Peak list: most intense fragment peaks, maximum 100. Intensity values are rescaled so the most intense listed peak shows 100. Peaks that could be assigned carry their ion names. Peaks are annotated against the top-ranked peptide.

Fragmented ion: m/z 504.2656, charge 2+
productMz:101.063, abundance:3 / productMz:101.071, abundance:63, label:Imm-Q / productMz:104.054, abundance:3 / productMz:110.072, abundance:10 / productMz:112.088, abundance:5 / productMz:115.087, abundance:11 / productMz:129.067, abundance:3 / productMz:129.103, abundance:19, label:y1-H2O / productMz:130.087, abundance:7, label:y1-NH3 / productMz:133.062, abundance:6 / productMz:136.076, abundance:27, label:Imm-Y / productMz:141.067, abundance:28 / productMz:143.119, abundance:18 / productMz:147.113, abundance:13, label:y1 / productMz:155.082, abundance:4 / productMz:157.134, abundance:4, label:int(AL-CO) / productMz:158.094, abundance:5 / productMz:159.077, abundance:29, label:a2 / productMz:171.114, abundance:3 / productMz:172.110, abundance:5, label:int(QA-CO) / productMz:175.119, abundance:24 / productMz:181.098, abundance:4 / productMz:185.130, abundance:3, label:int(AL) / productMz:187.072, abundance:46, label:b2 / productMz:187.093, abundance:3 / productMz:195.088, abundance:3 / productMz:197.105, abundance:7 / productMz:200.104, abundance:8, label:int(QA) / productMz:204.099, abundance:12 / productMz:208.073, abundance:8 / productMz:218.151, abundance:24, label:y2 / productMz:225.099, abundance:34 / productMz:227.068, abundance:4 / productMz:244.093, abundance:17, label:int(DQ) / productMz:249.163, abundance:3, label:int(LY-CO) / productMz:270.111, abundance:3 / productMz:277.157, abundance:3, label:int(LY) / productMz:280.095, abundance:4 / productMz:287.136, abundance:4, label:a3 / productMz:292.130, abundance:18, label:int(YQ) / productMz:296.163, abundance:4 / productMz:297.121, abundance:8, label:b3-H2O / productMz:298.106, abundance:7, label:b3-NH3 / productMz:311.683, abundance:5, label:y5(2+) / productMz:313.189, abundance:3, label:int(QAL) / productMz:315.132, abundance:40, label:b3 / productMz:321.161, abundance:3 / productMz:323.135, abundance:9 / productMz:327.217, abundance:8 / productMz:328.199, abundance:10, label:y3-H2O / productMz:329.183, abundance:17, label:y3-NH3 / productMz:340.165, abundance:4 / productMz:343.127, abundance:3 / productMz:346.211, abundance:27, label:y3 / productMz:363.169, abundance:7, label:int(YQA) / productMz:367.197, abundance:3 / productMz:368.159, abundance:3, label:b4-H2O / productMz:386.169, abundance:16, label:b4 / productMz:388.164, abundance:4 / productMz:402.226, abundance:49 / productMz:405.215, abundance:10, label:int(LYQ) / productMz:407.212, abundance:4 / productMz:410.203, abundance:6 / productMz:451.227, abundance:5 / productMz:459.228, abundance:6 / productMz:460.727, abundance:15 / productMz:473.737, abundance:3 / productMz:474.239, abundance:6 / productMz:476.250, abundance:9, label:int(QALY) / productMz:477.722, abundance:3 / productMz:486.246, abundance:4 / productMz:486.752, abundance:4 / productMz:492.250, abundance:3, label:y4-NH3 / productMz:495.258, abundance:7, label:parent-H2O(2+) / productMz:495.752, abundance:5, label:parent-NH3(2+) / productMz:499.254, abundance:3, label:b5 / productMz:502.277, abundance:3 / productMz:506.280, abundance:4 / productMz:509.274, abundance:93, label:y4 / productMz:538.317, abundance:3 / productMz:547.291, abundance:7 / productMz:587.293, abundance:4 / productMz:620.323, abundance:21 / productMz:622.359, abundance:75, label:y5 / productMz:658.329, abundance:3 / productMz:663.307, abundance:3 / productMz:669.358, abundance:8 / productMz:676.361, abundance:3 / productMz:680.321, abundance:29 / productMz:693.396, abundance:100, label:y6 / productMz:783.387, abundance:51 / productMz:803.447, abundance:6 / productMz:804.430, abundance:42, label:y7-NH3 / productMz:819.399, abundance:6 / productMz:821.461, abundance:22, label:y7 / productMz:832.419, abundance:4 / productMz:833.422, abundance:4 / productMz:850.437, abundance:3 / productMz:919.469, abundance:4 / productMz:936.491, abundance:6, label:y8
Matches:
1) ADQALYQAK (99%)
Formula: C44H70N12O15
Explained intensity: 61%
Backbone bonds with an ion: 8 of 8
Observed mass: 1006.517 Da
Residues whose order the peaks leave open: none

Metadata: Derived from Acididesulfobacillus acetoxydans. Recorded for this sample: strain: DSM 29876; material: cells; medium: anoxic basal medium with glycerol and yeast extract; time: mid-exponential phase; treatment: sulfate as electron acceptor (20 mM sulfate). The sample was digested using trypsin. Setup: Orbitrap Exploris 480, HCD.